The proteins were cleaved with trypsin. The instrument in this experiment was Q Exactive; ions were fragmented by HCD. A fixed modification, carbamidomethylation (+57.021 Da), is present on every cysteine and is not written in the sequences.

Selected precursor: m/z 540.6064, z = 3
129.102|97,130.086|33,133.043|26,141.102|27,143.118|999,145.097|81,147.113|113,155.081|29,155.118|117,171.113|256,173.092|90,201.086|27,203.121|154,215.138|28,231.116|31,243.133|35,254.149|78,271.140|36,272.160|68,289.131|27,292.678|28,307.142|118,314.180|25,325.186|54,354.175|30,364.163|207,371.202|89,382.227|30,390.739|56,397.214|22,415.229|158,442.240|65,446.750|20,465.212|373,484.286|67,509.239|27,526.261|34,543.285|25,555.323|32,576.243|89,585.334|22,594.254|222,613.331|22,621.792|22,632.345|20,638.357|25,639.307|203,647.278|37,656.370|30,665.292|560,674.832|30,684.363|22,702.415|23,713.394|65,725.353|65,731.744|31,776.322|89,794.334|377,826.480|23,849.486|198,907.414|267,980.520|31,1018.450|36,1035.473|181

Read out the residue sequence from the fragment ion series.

With m/z 540.6064 and charge 3+, the precursor has a neutral mass of 1618.797 Da.

The y ladder begins at 19.018 (water plus a proton) and is read from the C-terminus:
y1 147.113: +128.095 = K
y2 307.142: +160.029 = C(+57.02)
y3 364.163: +57.021 = G
y4 465.212: +101.049 = T
y5 594.254: +129.042 = E
y6 665.292: +71.038 = A
y7 794.334: +129.042 = E
y8 907.414: +113.080 = L/I
y9 1035.473: +128.059 = Q
Delta (MH+ - last y): 584.33 = a gap of unknown composition

Beginning at a proton (1.007), read the b ions from the N-terminus:
b2 171.113: +170.106 = possibly A + V, or G + L/I
b3 272.160: +101.047 = T
b(n) 585.334: +313.174 = a gap of unknown composition
b(n) 713.394: +128.060 = Q
b(n) 826.480: +113.086 = L/I

So far the sequence reads [170.106]T[313.174]QLEAETGCK, with masses in place of the unread parts. L stands for leucine or isoleucine, which have the same mass.

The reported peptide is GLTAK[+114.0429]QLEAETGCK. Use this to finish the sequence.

170.106 = GL (calculated 170.106)
313.174 = AK[+114.0429] (calculated 313.175)
The whole peptide comes to 1618.798 Da, against 1618.797 measured.

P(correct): 0.99
Fragment matches: 143.118 a2, 665.292 y6, 794.334 y7, 465.212 y4, 907.414 y8, 171.113 b2, 594.254 y5, 364.163 y3, 639.307 y10++, 1035.473 y9, 415.229 TAK[+114.0429] internal, 307.142 y2, 147.113 y1, 129.102 y1-H2O, 173.092 TA internal, 776.322 y7-H2O, 371.202 K[+114.0429]Q internal, 576.243 y5-H2O, 145.097 TA-CO internal, 254.149 b3-H2O, 272.160 b3, 484.286 K[+114.0429]QL internal, 713.394 b6, 725.353 y12++, 442.240 AK[+114.0429]Q internal, 325.186 b4-H2O, 647.278 y6-H2O, 1018.450 y9-NH3, 243.133 LE internal, 130.086 y1-NH3, 555.323 AK[+114.0429]QL internal, 674.832 y11++, 155.081 TA-H2O internal, 215.138 LT internal, 509.239 y9-H2O++, 201.086 EA internal, 289.131 y2-H2O, 133.043 imm(C(cam)), 314.180 AK[+114.0429] internal, 543.285 TAK[+114.0429]Q internal, 826.480 b7, 585.334 b5, 613.331 K[+114.0429]QLE internal